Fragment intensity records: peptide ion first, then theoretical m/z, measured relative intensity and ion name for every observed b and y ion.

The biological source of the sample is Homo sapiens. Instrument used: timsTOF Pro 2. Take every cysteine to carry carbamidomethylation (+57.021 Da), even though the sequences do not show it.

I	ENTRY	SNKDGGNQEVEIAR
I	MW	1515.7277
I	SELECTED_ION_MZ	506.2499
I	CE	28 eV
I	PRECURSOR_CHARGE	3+
    246.16: I = 68 y2
    359.24: I = 50 y3
    401.18: I = 94 b8 2+
    445.20: I = 88 b4
    465.70: I = 60 b9 2+
    488.28: I = 70 y4
    502.23: I = 54 b5
    587.35: I = 100 y5
    636.30: I = 60 b12 2+
    658.33: I = 83 y12 2+
    673.29: I = 68 b7
    715.36: I = 66 y13 2+
    716.39: I = 98 y6
    801.35: I = 34 b8
    930.39: I = 46 b9
    1158.50: I = 30 b11
    1187.57: I = 7 y11
$$$$

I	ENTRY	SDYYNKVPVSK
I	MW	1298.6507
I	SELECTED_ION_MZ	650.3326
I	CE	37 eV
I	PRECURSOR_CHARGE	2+
    366.13: I = 59 b3
    430.27: I = 100 y4
    643.24: I = 40 b5
    771.33: I = 49 b6
    771.47: I = 53 y7
    870.40: I = 40 b7
    934.54: I = 30 y8
    967.45: I = 45 b8
    1212.63: I = 8 y10
$$$$

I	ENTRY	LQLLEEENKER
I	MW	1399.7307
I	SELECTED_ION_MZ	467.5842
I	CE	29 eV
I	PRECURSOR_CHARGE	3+
    242.15: I = 57 b2
    432.26: I = 19 y3
    467.22: I = 97 y7 2+
    523.76: I = 72 y8 2+
    546.30: I = 100 y4
    580.30: I = 86 y9 2+
    644.33: I = 93 y10 2+
    675.34: I = 48 y5
    804.38: I = 77 y6
    933.43: I = 76 y7
    1046.51: I = 38 y8
    1159.60: I = 30 y9
$$$$

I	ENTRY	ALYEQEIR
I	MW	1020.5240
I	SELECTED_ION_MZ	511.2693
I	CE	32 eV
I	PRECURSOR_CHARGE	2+
    288.20: I = 28 y2
    417.25: I = 18 y3
    545.30: I = 51 y4
    674.35: I = 66 y5
    837.41: I = 100 y6
    950.49: I = 6 y7
$$$$

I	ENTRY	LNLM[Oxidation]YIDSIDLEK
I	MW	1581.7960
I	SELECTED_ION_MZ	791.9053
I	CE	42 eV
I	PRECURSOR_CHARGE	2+
    228.13: I = 69 b2
    341.22: I = 69 b3
    488.25: I = 47 b4
    504.27: I = 57 y4
    617.35: I = 26 y5
    651.32: I = 81 b5
    704.38: I = 45 y6
    819.41: I = 88 y7
    879.43: I = 45 b7
    932.49: I = 100 y8
    966.46: I = 58 b8
    1095.56: I = 64 y9
    1242.59: I = 24 y10
    1355.68: I = 49 y11
$$$$

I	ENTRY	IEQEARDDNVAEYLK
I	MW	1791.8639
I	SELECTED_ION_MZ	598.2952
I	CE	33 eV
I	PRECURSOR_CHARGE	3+
    276.66: I = 73 y4 2+
    371.19: I = 25 b3
    423.26: I = 62 y3
    552.30: I = 26 y4
    585.77: I = 51 b10 2+
    623.34: I = 39 y5
    647.33: I = 69 y11 2+
    685.81: I = 7 b12 2+
    711.85: I = 37 y12 2+
    722.41: I = 36 y6
    727.37: I = 44 b6
    767.34: I = 87 b13 2+
    775.88: I = 68 y13 2+
    823.89: I = 74 b14 2+
    836.45: I = 13 y7
    840.40: I = 100 y14 2+
    1071.47: I = 26 b9
$$$$

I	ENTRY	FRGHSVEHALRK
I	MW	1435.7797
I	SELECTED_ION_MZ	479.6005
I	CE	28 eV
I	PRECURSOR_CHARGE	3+
    293.15: I = 36 b5 2+
    312.70: I = 74 y5 2+
    361.20: I = 57 b3
    407.20: I = 27 b7 2+
    416.30: I = 51 y3
    475.73: I = 36 b8 2+
    487.34: I = 42 y4
    498.26: I = 100 b4
    511.25: I = 58 b9 2+
    585.29: I = 32 b5
    624.39: I = 44 y5
    684.36: I = 63 b6
    753.44: I = 31 y6
    813.40: I = 15 b7
    852.51: I = 38 y7
    939.54: I = 33 y8
    1134.58: I = 32 b10
$$$$

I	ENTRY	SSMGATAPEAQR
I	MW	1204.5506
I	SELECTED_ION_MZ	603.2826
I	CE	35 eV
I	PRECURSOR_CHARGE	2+
    535.22: I = 26 b6
    600.31: I = 51 y5
    671.35: I = 60 y6
    772.39: I = 59 y7
    843.43: I = 28 y8
    900.45: I = 100 y9
    1031.49: I = 23 y10
$$$$

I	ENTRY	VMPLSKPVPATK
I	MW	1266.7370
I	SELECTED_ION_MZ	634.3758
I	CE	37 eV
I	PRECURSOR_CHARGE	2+
    231.12: I = 100 b2
    328.17: I = 37 b3
    416.25: I = 56 y4
    441.25: I = 25 b4
    515.32: I = 35 y5
    612.37: I = 31 y6
    740.47: I = 41 y7
    827.50: I = 37 y8
    852.50: I = 34 b8
    940.58: I = 69 y9
    1037.64: I = 43 y10
$$$$

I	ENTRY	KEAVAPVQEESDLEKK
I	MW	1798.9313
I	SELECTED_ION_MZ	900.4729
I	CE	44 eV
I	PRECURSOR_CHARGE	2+
    275.21: I = 100 y2
    329.18: I = 52 b3
    499.29: I = 68 b5
    1283.61: I = 11 b12
    1301.66: I = 72 y11
    1372.70: I = 70 y12
    1525.74: I = 53 b14
    1653.83: I = 41 b15
$$$$

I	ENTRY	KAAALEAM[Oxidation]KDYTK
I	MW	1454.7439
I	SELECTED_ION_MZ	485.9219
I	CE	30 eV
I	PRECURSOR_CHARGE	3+
    248.16: I = 57 y2
    411.22: I = 66 y3
    436.71: I = 46 y7 2+
    455.30: I = 79 b5
    501.23: I = 43 y8 2+
    523.27: I = 93 b10 2+
    526.25: I = 72 y4
    557.78: I = 64 y9 2+
    584.34: I = 23 b6
    654.35: I = 21 y5
    655.33: I = 43 b12 2+
    655.38: I = 44 b7
    664.33: I = 100 y12 2+
    801.38: I = 6 y6
    872.42: I = 37 y7
    1001.46: I = 23 y8
    1114.54: I = 39 y9
    1185.58: I = 15 y10
$$$$

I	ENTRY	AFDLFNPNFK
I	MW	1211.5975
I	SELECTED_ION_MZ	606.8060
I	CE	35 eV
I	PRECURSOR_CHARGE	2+
    294.18: I = 46 y2
    334.14: I = 69 b3
    408.22: I = 54 y3
    447.22: I = 85 b4
    505.28: I = 100 y4
    619.32: I = 67 y5
    766.39: I = 59 y6
    879.47: I = 77 y7
    994.50: I = 64 y8
$$$$

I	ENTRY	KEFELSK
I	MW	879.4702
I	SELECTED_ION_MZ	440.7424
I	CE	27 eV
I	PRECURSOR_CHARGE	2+
    234.14: I = 100 y2
    347.23: I = 46 y3
    476.27: I = 50 y4
    534.26: I = 51 b4
    623.34: I = 43 y5
    647.34: I = 18 b5
    734.37: I = 27 b6
    752.38: I = 70 y6
$$$$